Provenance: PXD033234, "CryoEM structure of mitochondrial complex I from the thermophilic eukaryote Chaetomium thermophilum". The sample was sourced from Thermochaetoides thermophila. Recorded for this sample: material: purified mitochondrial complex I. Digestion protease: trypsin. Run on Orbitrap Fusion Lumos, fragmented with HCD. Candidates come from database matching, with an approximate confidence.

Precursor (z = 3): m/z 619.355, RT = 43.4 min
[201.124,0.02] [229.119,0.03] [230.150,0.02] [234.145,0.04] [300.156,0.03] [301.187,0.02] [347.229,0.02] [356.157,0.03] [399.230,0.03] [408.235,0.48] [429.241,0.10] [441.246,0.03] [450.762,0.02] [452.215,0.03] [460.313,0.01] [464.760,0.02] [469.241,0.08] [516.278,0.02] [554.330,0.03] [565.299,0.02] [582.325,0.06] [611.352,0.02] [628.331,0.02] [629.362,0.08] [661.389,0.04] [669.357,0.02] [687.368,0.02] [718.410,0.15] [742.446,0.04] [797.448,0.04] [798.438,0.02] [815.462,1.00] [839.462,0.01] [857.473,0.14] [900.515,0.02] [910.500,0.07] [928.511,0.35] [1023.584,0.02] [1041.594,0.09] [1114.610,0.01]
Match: TKAQSIIDALPGSNLLSK
Est. probability: 99%
Modified residues: none
Monoisotopic mass: 1855.0415 Da
Intensity explained: 91%
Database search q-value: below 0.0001
Fragment assignments: y8 815.462; y8^2 408.235; b9 928.511; y7 718.410; b8 857.473; b10 1041.594; b6 629.362; PGSNL internal 469.241; b9-H2O 910.500; PGSNLL internal 582.325; y2 234.145; y6 661.389; b7 742.446; y8-H2O 797.448; ID internal 229.119; y8-H2O^2 399.230; PGSN internal 356.157; IDA internal 300.156; b10-H2O 1023.584; b2 230.150; b9^2 464.760; b6-H2O 611.352; y8-NH3 798.438; y3 347.229; a9 900.515; b3 301.187; b5 516.278; SI internal 201.124; y11 1114.610; y4 460.313; b8-H2O 839.462